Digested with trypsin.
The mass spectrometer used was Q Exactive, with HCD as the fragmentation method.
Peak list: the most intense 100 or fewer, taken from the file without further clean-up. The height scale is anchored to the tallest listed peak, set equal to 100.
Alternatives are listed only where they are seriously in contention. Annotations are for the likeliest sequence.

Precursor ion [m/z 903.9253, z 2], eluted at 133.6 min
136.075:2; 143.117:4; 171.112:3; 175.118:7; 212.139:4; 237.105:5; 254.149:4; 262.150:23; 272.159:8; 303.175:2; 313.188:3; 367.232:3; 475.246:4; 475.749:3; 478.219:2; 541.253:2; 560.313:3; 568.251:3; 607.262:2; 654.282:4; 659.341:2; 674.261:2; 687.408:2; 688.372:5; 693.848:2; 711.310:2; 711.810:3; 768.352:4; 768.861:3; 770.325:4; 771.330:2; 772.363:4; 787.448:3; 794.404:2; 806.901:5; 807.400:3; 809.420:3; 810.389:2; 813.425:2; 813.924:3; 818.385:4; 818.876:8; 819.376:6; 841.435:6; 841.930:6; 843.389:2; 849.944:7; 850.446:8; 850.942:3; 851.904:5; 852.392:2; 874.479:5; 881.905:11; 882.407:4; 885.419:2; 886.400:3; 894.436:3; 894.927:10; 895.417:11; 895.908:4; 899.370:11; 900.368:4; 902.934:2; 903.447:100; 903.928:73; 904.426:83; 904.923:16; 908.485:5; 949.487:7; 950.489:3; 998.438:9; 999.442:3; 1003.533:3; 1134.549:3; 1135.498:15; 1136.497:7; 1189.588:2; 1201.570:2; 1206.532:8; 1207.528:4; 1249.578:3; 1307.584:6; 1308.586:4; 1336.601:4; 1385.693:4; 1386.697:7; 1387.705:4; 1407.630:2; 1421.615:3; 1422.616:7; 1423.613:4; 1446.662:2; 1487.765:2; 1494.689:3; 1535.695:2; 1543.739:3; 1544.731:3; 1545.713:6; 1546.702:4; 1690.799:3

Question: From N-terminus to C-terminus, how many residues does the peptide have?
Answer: 16 residues in total.

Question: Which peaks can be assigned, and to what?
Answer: 175.118 = y1, 262.150 = y2, 478.219 = y4, 607.262 = y5, 770.325 = y6, 899.370 = y7, 998.438 = y8, 1135.498 = y9, 568.251 = y9^2, 1206.532 = y10, 1307.584 = y11, 654.282 = y11^2, 1422.616 = y12, 711.810 = y12^2, 1535.695 = y13, 768.352 = y13^2, 818.876 = y14^2, 171.112 = b2, 272.159 = b3, 809.420 = b8, 908.485 = b9, 1545.713 = b14, 254.149 = b3-H2O, 367.232 = b4-H2O, 143.117 = a2, 894.927 = parent-H2O^2, 895.417 = parent-NH3^2, 903.928 = parent^2, 136.075 = imm. Y, 768.861 = y13^2 13C, 771.330 = y6 13C, 819.376 = y14^2 13C, 900.368 = y7 13C, 904.426 = parent^2 13C, 904.923 = parent^2 13C2, 999.442 = y8 13C, 1136.497 = y9 13C, 1207.528 = y10 13C, 1308.586 = y11 13C, 1423.613 = y12 13C

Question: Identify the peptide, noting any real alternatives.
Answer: GITIN[Deamidated]TAHVEYETDSR
Estimated probability: 0.99

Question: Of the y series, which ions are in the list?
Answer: y1, y2, y4, y5, y6, y7, y8, y9, y10, y11, y12, y13 and y14.

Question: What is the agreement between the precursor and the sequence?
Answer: By calculation the m/z is 903.9289, which means an error of -3.9 ppm.

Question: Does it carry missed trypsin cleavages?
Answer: No missed sites.

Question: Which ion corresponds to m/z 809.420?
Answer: What appears at m/z 809.420 is b8, namely the first 8 residues (GITINTAH), charge 1+.